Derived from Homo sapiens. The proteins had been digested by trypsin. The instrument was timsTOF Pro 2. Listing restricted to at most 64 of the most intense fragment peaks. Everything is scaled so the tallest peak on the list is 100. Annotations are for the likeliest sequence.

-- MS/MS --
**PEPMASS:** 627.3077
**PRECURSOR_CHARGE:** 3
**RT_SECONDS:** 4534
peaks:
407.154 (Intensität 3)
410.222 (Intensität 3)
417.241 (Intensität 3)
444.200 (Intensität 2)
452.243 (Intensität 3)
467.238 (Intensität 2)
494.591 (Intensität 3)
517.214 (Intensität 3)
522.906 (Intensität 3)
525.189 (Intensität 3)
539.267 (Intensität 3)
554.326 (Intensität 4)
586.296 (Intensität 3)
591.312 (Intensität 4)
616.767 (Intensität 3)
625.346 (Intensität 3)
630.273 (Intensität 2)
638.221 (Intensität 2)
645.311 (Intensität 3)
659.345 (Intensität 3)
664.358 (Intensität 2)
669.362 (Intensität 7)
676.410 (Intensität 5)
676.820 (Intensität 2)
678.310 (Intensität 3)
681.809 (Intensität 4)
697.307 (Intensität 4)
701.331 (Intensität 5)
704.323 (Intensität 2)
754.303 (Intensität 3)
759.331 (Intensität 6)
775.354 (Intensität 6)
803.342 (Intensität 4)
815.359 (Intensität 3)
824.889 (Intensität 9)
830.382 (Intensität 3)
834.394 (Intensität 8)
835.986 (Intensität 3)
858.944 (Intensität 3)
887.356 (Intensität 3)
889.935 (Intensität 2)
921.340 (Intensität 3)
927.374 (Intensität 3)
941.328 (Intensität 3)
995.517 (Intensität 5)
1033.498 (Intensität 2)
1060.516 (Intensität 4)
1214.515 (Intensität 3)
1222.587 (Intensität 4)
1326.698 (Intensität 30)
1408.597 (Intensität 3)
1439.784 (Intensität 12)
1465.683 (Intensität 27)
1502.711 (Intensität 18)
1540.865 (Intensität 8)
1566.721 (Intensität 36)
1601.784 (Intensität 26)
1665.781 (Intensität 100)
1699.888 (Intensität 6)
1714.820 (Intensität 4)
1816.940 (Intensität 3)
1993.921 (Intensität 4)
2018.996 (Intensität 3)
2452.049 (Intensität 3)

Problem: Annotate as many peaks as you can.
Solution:
407.154 → internal-NEY
554.326 → y4
669.362 → y5
775.354 → y12-NH3(2+)
824.889 → y13-NH3(2+)
889.935 → y14(2+)
995.517 → y8-CH4SO
1222.587 → y9
1465.683 → y11
1502.711 → y12-CH4SO
1566.721 → y12
1601.784 → y13-CH4SO
1665.781 → y13

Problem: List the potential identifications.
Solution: TIVTNEYM[Oxidation]KDDFFIK
Reliability: 99%

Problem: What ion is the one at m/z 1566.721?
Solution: The ion observed at m/z 1566.721 is y12. It represents the last 12 residues (TNEYMKDDFFIK), charge 1+.

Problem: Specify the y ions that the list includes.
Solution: y4, y5, y9, y11, y12, y13 and y14.